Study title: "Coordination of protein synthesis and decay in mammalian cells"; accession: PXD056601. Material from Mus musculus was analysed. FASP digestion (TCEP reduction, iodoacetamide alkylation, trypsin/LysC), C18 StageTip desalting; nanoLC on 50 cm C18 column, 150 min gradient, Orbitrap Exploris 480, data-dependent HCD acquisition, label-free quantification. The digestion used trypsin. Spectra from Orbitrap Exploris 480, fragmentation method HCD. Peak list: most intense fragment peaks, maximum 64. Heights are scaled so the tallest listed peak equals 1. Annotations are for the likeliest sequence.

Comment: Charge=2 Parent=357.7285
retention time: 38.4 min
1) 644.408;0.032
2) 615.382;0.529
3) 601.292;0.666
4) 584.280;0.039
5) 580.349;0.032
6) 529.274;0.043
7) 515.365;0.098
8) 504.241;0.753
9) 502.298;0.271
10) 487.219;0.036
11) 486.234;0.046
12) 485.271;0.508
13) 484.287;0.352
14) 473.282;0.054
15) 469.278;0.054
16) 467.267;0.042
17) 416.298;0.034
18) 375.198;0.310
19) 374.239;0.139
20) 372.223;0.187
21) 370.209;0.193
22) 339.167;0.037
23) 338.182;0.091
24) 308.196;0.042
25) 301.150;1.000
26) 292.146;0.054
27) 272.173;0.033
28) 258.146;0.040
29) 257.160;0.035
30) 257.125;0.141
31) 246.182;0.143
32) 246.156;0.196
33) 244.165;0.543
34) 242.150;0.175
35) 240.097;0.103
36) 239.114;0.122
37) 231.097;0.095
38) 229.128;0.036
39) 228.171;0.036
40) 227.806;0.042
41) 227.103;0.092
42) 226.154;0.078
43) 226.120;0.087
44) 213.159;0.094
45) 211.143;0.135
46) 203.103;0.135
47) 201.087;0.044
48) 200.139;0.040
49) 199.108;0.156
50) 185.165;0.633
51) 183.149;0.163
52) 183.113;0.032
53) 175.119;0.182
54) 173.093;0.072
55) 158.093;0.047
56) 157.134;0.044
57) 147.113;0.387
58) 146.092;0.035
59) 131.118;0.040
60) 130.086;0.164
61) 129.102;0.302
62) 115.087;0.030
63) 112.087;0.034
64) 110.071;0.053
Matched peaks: 147.11: y1 | 246.18: y2 | 257.13: b3 | 370.21: b4 | 469.28: b5 | 129.10: y1-H2O | 130.09: y1-NH3 | 228.17: y2-H2O | 239.11: b3-H2O | 240.10: b3-NH3 | 229.13: a3
Sequence: QAGLVVK
How sure: strong, 90%
Other contenders: none found
Elemental formula: C32H59N9O9 | Monoisotopic mass: 713.4436 Da | Bond coverage: 4 of 6 | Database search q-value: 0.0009